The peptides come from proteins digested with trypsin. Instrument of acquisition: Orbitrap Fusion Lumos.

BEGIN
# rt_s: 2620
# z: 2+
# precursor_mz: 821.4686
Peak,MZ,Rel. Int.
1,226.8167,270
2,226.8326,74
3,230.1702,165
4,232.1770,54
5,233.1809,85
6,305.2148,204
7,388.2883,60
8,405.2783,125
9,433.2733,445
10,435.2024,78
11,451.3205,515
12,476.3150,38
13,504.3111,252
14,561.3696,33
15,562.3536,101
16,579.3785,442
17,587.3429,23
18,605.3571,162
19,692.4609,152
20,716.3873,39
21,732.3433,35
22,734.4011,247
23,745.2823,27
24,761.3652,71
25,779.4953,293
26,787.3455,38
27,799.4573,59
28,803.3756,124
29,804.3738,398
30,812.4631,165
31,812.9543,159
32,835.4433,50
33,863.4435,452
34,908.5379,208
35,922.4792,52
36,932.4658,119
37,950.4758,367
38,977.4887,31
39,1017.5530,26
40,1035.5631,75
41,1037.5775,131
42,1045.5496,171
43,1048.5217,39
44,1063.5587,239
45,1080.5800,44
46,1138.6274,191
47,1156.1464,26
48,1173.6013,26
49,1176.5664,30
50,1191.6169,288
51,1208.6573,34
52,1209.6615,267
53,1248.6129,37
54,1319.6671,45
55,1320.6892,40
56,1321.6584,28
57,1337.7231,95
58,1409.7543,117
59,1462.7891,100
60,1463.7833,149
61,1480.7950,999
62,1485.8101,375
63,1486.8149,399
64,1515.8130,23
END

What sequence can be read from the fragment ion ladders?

The precursor at m/z 821.4686 with charge 2+ has a neutral mass of 1640.923 Da.

From a start of water plus a proton (19.018), the y ions read from the C-terminal end:
y1 451.3205: +432.3027 = K(+304.21)
y2 579.3785: +128.0580 = Q
y3 692.4609: +113.0824 = L/I
y4 779.4953: +87.0344 = S
y5 908.5379: +129.0426 = E
y6 1037.5775: +129.0396 = E
y7 1138.6274: +101.0499 = T
y8 1209.6615: +71.0341 = A
Step from the final y ion to the whole peptide (MH+): 432.27 = Q with the terminal +304.21

b ions: N-terminus first, starting mass one proton (1.007):
b1 433.2733: +432.2660 = Q with the terminal +304.21
b2 504.3111: +71.0378 = A
b3 605.3571: +101.0460 = T
b4 734.4011: +129.0440 = E
b5 863.4435: +129.0424 = E
b6 950.4758: +87.0323 = S
b7 1063.5587: +113.0829 = L/I
b8 1191.6169: +128.0582 = Q
Subtracting water and the last b ion from MH+: 432.30 = K(+304.21)

The matched peptide reads (+304.21)-QATEESIQK(+304.21) and has a calculated mass of 1640.923 Da. Note that the steps do not separate L from I.

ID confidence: confident, 99%
Peak assignments: whole tag (305.2148) | a_1 (405.2783) | b_1 (433.2733) | y_1 (451.3205) | a_2 (476.3150) | b_2 (504.3111) | y_2-H2O (561.3696) | y_2-NH3 (562.3536) | y_2 (579.3785) | b_3-H2O (587.3429) | b_3 (605.3571) | y_3 (692.4609) | b_4-H2O (716.3873) | b_4 (734.4011) | y_4 (779.4953) | prec-H2O^2 (812.4631) | prec-NH3^2 (812.9543) | a_5 (835.4433) | b_5 (863.4435) | y_5 (908.5379) | a_6 (922.4792) | b_6-H2O (932.4658) | b_6 (950.4758) | a_7 (1035.5631) | y_6 (1037.5775) | b_7-H2O (1045.5496) | b_7 (1063.5587) | y_7 (1138.6274) | b_8-H2O (1173.6013) | b_8 (1191.6169) | y_8 (1209.6615)